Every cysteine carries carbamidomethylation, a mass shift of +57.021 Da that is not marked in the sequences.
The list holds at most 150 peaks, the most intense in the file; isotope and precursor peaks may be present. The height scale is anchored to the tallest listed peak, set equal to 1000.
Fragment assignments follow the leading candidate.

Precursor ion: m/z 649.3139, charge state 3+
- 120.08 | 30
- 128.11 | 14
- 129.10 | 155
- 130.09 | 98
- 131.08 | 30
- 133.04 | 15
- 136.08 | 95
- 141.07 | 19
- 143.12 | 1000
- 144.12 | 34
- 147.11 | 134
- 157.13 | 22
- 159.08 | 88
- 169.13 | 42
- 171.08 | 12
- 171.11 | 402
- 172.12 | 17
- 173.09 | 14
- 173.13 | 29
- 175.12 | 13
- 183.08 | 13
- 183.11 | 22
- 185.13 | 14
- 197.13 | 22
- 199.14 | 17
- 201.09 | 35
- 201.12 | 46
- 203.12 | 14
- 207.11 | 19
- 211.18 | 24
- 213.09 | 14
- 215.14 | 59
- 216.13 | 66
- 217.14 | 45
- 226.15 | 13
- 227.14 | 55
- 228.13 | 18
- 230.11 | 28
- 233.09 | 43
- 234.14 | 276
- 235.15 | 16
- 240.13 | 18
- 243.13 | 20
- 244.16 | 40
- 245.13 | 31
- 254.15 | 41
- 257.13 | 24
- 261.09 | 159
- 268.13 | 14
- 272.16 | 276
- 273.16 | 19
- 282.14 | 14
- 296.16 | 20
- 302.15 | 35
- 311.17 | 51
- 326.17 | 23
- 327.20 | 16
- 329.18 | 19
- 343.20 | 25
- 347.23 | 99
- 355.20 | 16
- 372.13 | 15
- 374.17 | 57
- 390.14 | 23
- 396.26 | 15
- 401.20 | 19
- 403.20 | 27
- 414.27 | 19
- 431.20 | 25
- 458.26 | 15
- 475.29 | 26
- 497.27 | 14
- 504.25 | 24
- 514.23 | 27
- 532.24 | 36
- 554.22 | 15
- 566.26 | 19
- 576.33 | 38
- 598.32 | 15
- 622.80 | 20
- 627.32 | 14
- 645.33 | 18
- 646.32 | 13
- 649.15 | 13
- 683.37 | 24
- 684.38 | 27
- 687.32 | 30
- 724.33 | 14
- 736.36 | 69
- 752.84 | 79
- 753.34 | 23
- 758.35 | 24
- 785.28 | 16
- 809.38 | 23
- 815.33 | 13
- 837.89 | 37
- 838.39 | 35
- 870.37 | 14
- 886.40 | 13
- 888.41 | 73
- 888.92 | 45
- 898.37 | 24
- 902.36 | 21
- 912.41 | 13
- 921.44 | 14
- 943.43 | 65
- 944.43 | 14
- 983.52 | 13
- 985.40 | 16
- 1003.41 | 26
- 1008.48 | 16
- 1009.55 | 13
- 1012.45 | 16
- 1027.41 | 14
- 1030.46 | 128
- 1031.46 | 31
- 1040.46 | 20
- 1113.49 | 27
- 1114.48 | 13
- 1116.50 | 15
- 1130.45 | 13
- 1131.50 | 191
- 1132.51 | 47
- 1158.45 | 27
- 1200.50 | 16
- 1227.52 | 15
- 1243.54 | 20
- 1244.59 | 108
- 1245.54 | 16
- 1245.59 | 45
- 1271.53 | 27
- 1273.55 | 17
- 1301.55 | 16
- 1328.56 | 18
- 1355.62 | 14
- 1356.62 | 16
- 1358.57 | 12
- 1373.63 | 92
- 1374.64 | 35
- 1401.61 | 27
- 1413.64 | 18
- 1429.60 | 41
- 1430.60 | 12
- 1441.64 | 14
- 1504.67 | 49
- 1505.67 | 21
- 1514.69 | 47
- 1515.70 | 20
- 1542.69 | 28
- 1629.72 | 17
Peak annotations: no assignments
Sequences that fit: none found

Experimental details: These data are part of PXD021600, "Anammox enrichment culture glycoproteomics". The study covers Candidatus Kuenenia stuttgartensis and Candidatus Brocadia sapporoensis. Conditions of this sample: material: enrichment culture biomass. Proteolysis was carried out with trypsin. Spectra from Q Exactive, fragmentation method HCD.